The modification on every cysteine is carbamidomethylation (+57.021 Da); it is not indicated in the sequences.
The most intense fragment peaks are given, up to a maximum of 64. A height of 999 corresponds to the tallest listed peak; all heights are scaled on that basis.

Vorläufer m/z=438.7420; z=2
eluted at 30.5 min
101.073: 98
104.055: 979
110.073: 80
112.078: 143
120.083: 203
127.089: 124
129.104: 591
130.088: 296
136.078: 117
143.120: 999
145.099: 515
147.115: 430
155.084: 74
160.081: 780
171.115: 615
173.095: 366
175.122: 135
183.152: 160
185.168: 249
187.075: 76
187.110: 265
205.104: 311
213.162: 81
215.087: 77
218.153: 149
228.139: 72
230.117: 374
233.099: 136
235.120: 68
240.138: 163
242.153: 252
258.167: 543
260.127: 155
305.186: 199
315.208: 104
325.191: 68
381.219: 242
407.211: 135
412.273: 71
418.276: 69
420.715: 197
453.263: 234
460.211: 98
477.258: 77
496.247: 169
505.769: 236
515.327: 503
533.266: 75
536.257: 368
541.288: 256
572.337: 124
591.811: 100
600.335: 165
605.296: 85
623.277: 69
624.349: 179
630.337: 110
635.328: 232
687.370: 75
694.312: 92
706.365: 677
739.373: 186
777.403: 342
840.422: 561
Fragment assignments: {"a2": 143.120, "M immonium": 104.055, "y6": 706.365, "b2": 171.115, "y4": 536.257, "y7": 777.403, "b3": 242.153, "y5": 635.328, "y3": 407.211, "y1": 175.122}
Assignment: VAAVEMTR
Assignment confidence: 99%
Close rivals: -
Modified residues: none
Molecular formula: C36H65N11O12S
Precursor error: +18.2 ppm
Share of listed intensity explained: 30%
Bonds covered: 6 of 7
Further peaks fit a co-eluting peptide: MTAGITDKDYAK/3 at m/z 438.56, with y1 147.115, y2 218.153, b2 233.099, y3 381.219, y4 496.247, y5 624.349, y6 739.373, y7 840.422

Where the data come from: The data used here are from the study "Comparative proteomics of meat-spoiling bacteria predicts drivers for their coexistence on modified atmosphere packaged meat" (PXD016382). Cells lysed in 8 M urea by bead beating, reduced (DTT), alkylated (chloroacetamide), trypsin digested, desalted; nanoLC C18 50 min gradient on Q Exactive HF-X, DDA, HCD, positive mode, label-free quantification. The sample: material: bacterial cells; medium: meat simulation medium; time: exponential growth phase. Proteolysis was carried out with trypsin. MS2 spectra: HCD, acquired on Q Exactive HF-X.